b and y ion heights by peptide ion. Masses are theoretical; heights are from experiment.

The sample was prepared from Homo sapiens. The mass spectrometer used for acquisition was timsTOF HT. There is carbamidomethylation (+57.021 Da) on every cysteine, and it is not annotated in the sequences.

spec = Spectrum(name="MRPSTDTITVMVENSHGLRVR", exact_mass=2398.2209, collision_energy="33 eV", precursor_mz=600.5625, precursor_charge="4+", peak_list={288.15: (0.13, "b2"), 430.29: (0.16, "y3"), 469.77: (0.28, "y8²⁺"), 502.25: (0.22, "b9²⁺"), 534.29: (0.30, "y9²⁺"), 573.28: (0.14, "b5"), 583.82: (1.00, "y10²⁺"), 600.39: (0.18, "y5"), 649.34: (0.30, "y11²⁺"), 688.31: (0.42, "b6"), 698.88: (0.40, "y12²⁺"), 749.40: (0.24, "y13²⁺"), 789.36: (0.25, "b7"), 902.44: (0.14, "b8"), 985.48: (0.10, "b18²⁺"), 1003.49: (0.12, "b9"), 1102.56: (0.11, "b10")})

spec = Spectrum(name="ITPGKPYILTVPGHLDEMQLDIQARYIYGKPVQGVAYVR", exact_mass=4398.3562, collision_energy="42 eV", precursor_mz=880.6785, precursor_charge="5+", peak_list={215.14: (0.33, "b2"), 249.16: (0.39, "b5²⁺"), 274.19: (0.42, "y2"), 369.21: (0.36, "b4"), 379.22: (0.20, "b7²⁺"), 435.76: (0.43, "b8²⁺"), 437.25: (0.34, "y3"), 446.26: (0.35, "y8²⁺"), 494.78: (0.81, "y9²⁺"), 508.29: (0.47, "y4"), 542.82: (0.27, "b10²⁺"), 558.83: (0.98, "y10²⁺"), 587.34: (0.15, "y11²⁺"), 594.36: (0.12, "b6"), 607.36: (0.14, "y5"), 640.88: (0.35, "b12²⁺"), 664.38: (0.62, "y6"), 668.87: (0.39, "y12²⁺"), 669.40: (0.17, "b13²⁺"), 725.41: (0.22, "y13²⁺"), 737.92: (0.47, "b14²⁺"), 757.42: (0.28, "b7"), 792.44: (1.00, "y7"), 794.47: (0.17, "b15²⁺"), 806.95: (0.14, "y14²⁺"), 851.98: (0.29, "b16²⁺"), 870.51: (0.48, "b8"), 885.00: (0.23, "y15²⁺"), 891.50: (0.20, "y8"), 916.50: (0.20, "b17²⁺"), 982.02: (0.22, "b18²⁺"), 983.59: (0.15, "b9"), 984.54: (0.16, "y17²⁺"), 988.56: (0.71, "y9"), 1041.09: (0.17, "y18²⁺"), 1046.05: (0.34, "b19²⁺"), 1084.64: (0.13, "b10"), 1098.60: (0.20, "y19²⁺"), 1102.59: (0.36, "b20²⁺"), 1116.65: (0.12, "y10"), 1155.14: (0.23, "y20²⁺"), 1160.11: (0.16, "b21²⁺"), 1173.67: (0.17, "y11"), 1183.71: (0.28, "b11"), 1216.65: (0.13, "b22²⁺"), 1219.17: (0.18, "y21²⁺"), 1284.69: (0.11, "y22²⁺"), 1336.74: (0.10, "y12"), 1337.78: (0.32, "b13"), 1349.21: (0.13, "y23²⁺"), 1394.25: (0.17, "b25²⁺"), 1406.73: (0.14, "y24²⁺"), 1463.27: (0.23, "y25²⁺"), 1532.32: (0.27, "b27²⁺"), 1608.83: (0.12, "y28²⁺")})

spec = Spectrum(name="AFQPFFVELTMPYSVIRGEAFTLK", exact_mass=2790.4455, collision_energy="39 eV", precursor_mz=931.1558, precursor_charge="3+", peak_list={347.17: (0.68, "b3"), 738.36: (0.67, "b6"), 740.91: (1.00, "y13²⁺"), 806.43: (0.41, "y14²⁺"), 837.43: (0.45, "b7"), 913.50: (0.57, "y16²⁺"), 978.02: (0.77, "y17²⁺"), 1027.55: (0.88, "y18²⁺"), 1079.56: (0.53, "b9"), 1101.09: (0.39, "y19²⁺"), 1174.62: (0.68, "y20²⁺"), 1223.15: (0.41, "y21²⁺")})

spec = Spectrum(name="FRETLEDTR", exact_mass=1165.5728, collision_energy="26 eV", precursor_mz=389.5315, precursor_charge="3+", peak_list={276.17: (0.68, "y2"), 391.19: (0.87, "y3"), 433.22: (1.00, "b3"), 520.24: (0.93, "y4"), 534.27: (0.95, "b4"), 633.32: (0.37, "y5"), 647.35: (0.47, "b5"), 776.39: (0.52, "b6")})

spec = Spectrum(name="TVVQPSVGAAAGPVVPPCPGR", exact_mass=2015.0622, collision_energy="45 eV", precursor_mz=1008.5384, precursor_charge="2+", peak_list={300.19: (0.15, "b3"), 428.25: (0.19, "b4"), 525.30: (0.07, "b5"), 612.34: (0.09, "b6"), 683.33: (1.00, "y6"), 711.40: (0.30, "b7"), 768.43: (0.09, "b8"), 782.40: (0.13, "y7"), 839.46: (0.16, "b9"), 910.50: (0.09, "b10"), 978.52: (0.13, "y9"), 981.54: (0.26, "b11"), 1035.54: (0.13, "y10"), 1038.56: (0.13, "b12"), 1106.58: (0.07, "y11"), 1135.61: (0.12, "b13"), 1177.61: (0.11, "y12"), 1248.65: (0.09, "y13"), 1305.67: (0.12, "y14"), 1333.75: (0.23, "b15"), 1404.74: (0.10, "y15"), 1491.77: (0.15, "y16"), 1588.83: (0.09, "y17")})

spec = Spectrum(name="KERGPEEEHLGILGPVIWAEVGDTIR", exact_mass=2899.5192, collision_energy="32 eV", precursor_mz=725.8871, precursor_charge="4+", peak_list={561.30: (0.60, "y5"), 603.30: (0.49, "b10²⁺"), 660.37: (0.86, "y6"), 744.89: (0.80, "b13²⁺"), 773.40: (0.91, "b14²⁺"), 789.41: (0.35, "y7"), 860.45: (0.42, "y8"), 871.47: (0.51, "b16²⁺"), 928.01: (1.00, "b17²⁺")})

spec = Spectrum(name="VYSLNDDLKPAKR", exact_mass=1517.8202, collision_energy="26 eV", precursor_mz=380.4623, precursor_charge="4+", peak_list={263.14: (0.34, "b2"), 374.25: (0.51, "y3"), 414.26: (0.25, "y7²⁺"), 471.30: (1.00, "y4"), 599.40: (0.40, "y5"), 628.85: (0.51, "y11²⁺"), 712.48: (0.16, "y6"), 942.54: (0.40, "y8"), 1056.58: (0.30, "y9")})